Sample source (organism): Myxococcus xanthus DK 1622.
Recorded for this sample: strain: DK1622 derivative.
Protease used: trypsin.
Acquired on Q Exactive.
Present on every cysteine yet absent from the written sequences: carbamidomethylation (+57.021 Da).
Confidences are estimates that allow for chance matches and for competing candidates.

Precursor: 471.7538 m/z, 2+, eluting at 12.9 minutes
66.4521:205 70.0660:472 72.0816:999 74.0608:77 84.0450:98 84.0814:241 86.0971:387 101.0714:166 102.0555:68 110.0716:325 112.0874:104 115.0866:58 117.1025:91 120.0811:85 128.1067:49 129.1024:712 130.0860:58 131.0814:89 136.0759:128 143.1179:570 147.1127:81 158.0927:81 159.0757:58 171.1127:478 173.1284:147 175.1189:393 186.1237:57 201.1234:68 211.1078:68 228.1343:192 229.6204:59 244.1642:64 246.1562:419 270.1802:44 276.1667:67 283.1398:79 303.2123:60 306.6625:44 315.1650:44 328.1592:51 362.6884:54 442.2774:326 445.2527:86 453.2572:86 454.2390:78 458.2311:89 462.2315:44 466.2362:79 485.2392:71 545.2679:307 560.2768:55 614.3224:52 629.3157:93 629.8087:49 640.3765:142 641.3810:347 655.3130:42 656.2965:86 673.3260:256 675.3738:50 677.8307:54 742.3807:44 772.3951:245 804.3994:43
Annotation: 70.07 (imm P), 72.08 (imm V), 84.05 (imm Q-NH3), 101.07 (imm Q), 112.09 (imm R-NH3), 143.12 (a2+), 158.09 (y1-NH3+), 171.11 (b2+), 175.12 (y1+), 228.13 (VQ internal), 229.62 (y4++), 246.16 (y2+), 270.18 (b3+), 315.17 (VQS internal), 328.16 (y6-H2O++), 458.23 (y4+), 545.27 (y5+), 655.31 (y6-H2O+), 656.30 (y6-NH3+), 673.33 (y6+), 772.40 (y7+)
Hits: {"AVVQSPDAR": 0.99}
PTMs: none | Elemental formula: C39H67N13O14 | Precursor mass error: +0.0 ppm | Matched intensity: 50% | From protein: Valine--tRNA ligase (valS, Q1D3Z2) | Location: 807-815 | Organism: Myxococcus xanthus | Observed mass: 941.493 Da